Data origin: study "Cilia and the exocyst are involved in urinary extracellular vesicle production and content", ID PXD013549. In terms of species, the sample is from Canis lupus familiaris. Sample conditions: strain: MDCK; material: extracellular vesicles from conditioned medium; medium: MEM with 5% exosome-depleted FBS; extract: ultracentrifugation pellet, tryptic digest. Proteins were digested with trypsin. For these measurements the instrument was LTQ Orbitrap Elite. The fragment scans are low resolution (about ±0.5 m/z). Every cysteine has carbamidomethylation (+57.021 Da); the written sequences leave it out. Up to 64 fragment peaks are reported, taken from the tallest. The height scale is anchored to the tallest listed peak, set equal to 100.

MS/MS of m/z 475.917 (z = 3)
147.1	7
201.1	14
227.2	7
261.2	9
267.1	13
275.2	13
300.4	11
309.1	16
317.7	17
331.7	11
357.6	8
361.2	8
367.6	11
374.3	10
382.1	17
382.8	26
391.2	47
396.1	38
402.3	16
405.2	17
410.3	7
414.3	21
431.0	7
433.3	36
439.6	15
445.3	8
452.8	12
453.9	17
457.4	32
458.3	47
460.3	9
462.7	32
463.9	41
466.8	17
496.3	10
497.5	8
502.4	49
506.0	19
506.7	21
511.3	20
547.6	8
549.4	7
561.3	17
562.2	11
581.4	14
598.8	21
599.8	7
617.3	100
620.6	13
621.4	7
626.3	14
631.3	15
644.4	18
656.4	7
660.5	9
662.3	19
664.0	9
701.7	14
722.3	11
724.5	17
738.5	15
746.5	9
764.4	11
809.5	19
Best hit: GKDIFTFDGAVQK 99%
Modifications: none
Elemental formula: C65H100N16O20
Calculated mass: 1424.7300 Da
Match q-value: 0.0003
Observed mass: 1424.729 Da
Residues whose order the peaks leave open: G1-I4
Peak assignments:
147.1	7 y1
201.1	14 unknown
227.2	7 unknown
261.2	9 unknown
267.1	13 unknown
275.2	13 y2
300.4	11 unknown
309.1	16 y6^2+
317.7	17 unknown
331.7	11 b6^2+
357.6	8 unknown
361.2	8 unknown
367.6	11 unknown
374.3	10 y3
382.1	17 unknown
382.8	26 y7^2+
391.2	47 unknown
396.1	38 unknown
402.3	16 unknown
405.2	17 b7^2+
410.3	7 unknown
414.3	21 b4
431.0	7 unknown
433.3	36 y8^2+
439.6	15 unknown
445.3	8 y4
452.8	12 unknown
453.9	17 b8-18^2+
457.4	32 unknown
458.3	47 unknown
460.3	9 unknown
462.7	32 b8^2+
463.9	41 unknown
466.8	17 unknown
496.3	10 unknown
497.5	8 unknown
502.4	49 y5
506.0	19 unknown
506.7	21 y9^2+
511.3	20 unknown
547.6	8 unknown
549.4	7 unknown
561.3	17 b5
562.2	11 unknown
581.4	14 unknown
598.8	21 unknown
599.8	7 unknown
617.3	100 y6
620.6	13 unknown
621.4	7 unknown
626.3	14 unknown
631.3	15 unknown
644.4	18 unknown
656.4	7 unknown
660.5	9 unknown
662.3	19 b6
664.0	9 unknown
701.7	14 unknown
722.3	11 unknown
724.5	17 unknown
738.5	15 unknown
746.5	9 unknown
764.4	11 y7
809.5	19 b7